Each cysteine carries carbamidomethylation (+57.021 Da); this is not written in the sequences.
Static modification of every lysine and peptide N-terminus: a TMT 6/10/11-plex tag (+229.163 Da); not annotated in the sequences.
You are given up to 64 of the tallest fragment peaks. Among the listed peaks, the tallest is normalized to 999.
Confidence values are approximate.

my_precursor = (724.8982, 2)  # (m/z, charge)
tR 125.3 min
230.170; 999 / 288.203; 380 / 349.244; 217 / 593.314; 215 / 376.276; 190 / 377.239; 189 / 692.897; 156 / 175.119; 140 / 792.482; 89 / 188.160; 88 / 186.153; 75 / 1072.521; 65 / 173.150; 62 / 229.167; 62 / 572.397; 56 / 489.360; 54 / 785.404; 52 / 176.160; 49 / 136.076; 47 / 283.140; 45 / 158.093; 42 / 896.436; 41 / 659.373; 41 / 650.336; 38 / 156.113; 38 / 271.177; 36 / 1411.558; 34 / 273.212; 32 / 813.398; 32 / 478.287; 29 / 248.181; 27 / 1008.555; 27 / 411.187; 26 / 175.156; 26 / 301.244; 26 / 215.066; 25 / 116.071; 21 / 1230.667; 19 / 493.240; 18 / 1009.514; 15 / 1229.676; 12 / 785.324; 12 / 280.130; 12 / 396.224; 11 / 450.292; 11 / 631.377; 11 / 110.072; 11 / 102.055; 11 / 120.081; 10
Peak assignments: 376.276 [y1] | 489.360 [y2] | 377.239 [b1] | 478.287 [b2] | 593.314 [b3] | 650.336 [b4] | 813.398 [b5] | 572.397 [y3-64] | 792.482 [y5-64] | 1008.555 [y7-64] | 896.436 [b6-64] | 1009.514 [b7-64] | 349.244 [a1] | 450.292 [a2] | 785.404 [a5] | 692.897 [precursor-64^2] | 120.081 [imm F] | 136.076 [imm Y] | 230.170 [intact tag]
ID: FTDGYM(+15.99)IK - 99%
PTMs: oxidation on M6 | Molecular formula: C61[13C]8H107N11[15N]2O18S | Precursor error: +2.2 ppm | Bonds covered: 7 of 7 | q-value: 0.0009 | Protein's organism: Emiliania huxleyi | Precursor neutral mass: 1447.782 Da

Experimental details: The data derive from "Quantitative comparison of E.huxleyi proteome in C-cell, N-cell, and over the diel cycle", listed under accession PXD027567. Material from Emiliania huxleyi was analysed. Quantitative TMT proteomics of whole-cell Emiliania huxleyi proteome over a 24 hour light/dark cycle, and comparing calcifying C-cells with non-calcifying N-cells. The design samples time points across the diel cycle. Proteins were subjected to digestion with trypsin. Recorded with HCD fragmentation (instrument: Q Exactive HF).